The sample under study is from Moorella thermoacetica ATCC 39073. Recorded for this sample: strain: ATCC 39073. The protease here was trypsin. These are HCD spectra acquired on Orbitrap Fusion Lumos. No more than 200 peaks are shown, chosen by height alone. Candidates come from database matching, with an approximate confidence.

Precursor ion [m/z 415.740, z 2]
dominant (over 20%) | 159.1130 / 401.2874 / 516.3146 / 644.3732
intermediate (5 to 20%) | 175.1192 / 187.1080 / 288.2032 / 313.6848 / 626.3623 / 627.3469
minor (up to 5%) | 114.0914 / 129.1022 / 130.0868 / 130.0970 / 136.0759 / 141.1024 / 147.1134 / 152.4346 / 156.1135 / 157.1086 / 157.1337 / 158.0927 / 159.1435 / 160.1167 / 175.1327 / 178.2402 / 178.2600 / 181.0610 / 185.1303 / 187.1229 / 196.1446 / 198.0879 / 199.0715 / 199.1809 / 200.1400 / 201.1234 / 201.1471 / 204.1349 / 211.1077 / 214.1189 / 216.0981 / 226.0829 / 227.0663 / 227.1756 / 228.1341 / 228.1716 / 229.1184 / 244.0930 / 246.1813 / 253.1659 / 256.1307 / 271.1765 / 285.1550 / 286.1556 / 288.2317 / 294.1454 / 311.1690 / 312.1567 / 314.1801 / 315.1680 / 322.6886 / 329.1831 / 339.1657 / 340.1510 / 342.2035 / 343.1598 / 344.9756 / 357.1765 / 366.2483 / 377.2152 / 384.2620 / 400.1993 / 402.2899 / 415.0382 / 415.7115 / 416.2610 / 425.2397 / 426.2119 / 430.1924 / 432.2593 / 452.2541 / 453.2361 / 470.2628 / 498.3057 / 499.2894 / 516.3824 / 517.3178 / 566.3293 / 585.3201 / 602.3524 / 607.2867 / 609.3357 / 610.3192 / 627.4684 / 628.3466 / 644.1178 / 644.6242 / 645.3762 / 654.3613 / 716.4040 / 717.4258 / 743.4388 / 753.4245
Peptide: SVQDILR
ID confidence: confident
Monoisotopic mass: 829.4658 Da; Intensity explained: 90%; Protein match: Uncharacterized protein (Moth_0317, Q2RLN8); Residues: 60-66; Species: Moorella thermoacetica
Labelled peaks: y1-H2O at 157.1086, y1-NH3 at 158.0927, a2 at 159.1130, a2 13C at 160.1167, y1 at 175.1192, b2 at 187.1080, internal IL-CO at 199.1809, internal VQ-CO at 200.1400, internal DI-CO at 201.1234, internal QD-CO at 216.0981, internal IL at 227.1756, internal VQ at 228.1341, internal DI at 229.1184, internal QD at 244.0930, y2-NH3 at 271.1765, y2 at 288.2032, y5-H2O++ at 313.6848, y5-NH3++ at 314.1801, b3 at 315.1680, y5++ at 322.6886, internal DIL at 342.2035, internal VQD at 343.1598, internal QDI at 357.1765, y3-NH3 at 384.2620, y3 at 401.2874, y3 13C at 402.2899, b4 at 430.1924, internal QDIL at 470.2628, y4-H2O at 498.3057, y4-NH3 at 499.2894, y4 at 516.3146, y4 13C at 517.3178, y5-H2O at 626.3623, y5-NH3 at 627.3469, y5-NH3 13C at 628.3466, y5 at 644.3732, y5 13C at 645.3762, y6 at 743.4388